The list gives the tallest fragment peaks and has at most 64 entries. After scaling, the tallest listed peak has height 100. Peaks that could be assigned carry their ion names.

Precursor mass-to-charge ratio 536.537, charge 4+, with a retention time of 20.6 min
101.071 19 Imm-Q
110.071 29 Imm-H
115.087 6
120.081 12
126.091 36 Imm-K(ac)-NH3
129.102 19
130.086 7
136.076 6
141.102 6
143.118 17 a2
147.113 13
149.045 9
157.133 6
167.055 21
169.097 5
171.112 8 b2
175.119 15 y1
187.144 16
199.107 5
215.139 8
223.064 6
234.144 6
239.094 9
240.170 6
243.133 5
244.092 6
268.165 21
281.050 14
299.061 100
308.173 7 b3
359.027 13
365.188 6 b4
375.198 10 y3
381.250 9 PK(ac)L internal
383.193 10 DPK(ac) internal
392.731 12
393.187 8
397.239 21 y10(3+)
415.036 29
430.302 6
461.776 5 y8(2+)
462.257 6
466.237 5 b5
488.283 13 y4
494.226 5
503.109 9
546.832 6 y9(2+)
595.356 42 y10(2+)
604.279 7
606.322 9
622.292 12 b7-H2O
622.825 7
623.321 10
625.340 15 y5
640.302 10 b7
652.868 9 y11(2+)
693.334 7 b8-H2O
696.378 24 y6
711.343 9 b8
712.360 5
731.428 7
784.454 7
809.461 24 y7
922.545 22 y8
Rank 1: IGHGTSSAQDPK(ac)LLAHLAER (firm)
PTMs: acetylation on K12 | Theoretical neutral mass: 2142.1182 Da | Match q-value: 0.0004 | Source protein: Aminodeoxyfutalosine deaminase (SCO5662, O86737) | Protein positions: 266-285 | Taxon: Streptomyces coelicolor | Neutral mass: 2142.119 Da | Residues the ladder does not order: I1-G2, A18-E19

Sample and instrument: The origin of the sample is Streptomyces coelicolor. Sample conditions: strain: M145; material: mycelium cells; medium: TSB with 50 mM glucose; time: log phase, 2 days. Proteins were digested with trypsin. Precursors were fragmented using HCD; instrument: Q Exactive HF-X.